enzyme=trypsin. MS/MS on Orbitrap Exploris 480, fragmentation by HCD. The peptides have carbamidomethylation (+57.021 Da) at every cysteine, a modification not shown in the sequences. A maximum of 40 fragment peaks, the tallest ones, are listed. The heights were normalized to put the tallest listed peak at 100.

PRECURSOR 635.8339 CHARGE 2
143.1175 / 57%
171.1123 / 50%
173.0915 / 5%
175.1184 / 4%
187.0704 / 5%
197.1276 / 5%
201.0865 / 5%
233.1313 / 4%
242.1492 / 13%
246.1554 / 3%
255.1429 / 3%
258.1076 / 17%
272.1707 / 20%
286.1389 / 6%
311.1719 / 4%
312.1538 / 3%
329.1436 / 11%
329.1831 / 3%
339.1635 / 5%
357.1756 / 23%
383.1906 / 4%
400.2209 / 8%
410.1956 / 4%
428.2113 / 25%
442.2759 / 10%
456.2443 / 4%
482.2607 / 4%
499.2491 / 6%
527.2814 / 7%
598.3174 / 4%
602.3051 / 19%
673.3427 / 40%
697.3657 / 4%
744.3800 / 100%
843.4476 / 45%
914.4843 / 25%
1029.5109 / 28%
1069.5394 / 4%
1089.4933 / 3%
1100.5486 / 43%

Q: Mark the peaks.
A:
y(1): 175.1184
y(2): 272.1707
y(4): 442.2759
y(5): 602.3051
y(6): 673.3427
y(7): 744.3800
y(8): 843.4476
y(9): 914.4843
y(10): 1029.5109
y(11): 1100.5486
b(2): 171.1123
b(3): 242.1492
b(4): 357.1756
b(5): 428.2113
b(6): 527.2814
b(7): 598.3174
y(2)-NH3: 255.1429
b(4)-H2O: 339.1635
a(2): 143.1175
a(4): 329.1831
a(5): 400.2209
int AD: 187.0704
int ADA: 258.1076
int VAD: 286.1389

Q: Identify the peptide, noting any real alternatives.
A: AVADAVAACGLPR
Confidence: very strong
Alternatives: none close